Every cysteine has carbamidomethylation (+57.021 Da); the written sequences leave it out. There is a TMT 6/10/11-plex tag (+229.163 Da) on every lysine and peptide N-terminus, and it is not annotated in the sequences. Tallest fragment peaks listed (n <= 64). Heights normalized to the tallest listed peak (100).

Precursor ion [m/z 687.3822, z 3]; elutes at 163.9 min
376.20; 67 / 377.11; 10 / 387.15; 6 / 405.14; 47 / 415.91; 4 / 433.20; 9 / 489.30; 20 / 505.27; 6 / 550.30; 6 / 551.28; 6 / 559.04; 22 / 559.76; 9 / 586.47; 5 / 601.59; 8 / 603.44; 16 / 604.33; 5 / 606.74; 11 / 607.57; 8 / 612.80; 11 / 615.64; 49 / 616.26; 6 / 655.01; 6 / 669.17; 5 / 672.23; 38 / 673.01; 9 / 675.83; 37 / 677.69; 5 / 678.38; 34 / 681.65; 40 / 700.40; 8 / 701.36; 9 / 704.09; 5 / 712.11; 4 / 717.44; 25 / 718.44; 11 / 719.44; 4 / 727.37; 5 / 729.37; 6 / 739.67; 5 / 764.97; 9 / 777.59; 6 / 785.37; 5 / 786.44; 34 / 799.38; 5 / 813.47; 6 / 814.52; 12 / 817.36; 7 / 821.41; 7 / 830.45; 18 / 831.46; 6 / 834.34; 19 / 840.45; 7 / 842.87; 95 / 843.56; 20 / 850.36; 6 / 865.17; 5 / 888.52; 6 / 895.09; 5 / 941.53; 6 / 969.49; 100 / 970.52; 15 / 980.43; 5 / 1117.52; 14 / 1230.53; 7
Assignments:
| m/z | ion |
|---|---|
| 376.20 | y1 |
| 489.30 | y2 |
| 603.44 | y3 |
| 717.44 | y4 |
| 830.45 | y5 |
| 415.91 | y5++ |
| 817.36 | b5 |
| 888.52 | b6 |
| 1117.52 | b8 |
| 559.76 | b8++ |
| 1230.53 | b9 |
| 615.64 | b9++ |
| 672.23 | b10++ |
| 729.37 | b11++ |
| 786.44 | b12++ |
| 842.87 | b13++ |
| 700.40 | y4-NH3 |
| 813.47 | y5-NH3 |
| 606.74 | b9-H2O++ |
| 681.65 | p-H2O+++ |
| 377.11 | y1 isotope |
| 604.33 | y3 isotope |
| 718.44 | y4 isotope |
| 831.46 | y5 isotope |
Ranked matches:
- DTLQ(+0.98)EANDILNNLK [more likely than not]
- DTLQEAN(+0.98)DILNNLK [less likely]
Protein's organism: Homo sapiens

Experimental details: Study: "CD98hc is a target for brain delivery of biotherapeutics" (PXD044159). Species: Homo sapiens. Proteolytic enzyme: trypsin. Note that the data were acquired on Orbitrap Fusion with CID fragmentation. Fragments were measured at unit resolution, so match them within 0.5 m/z.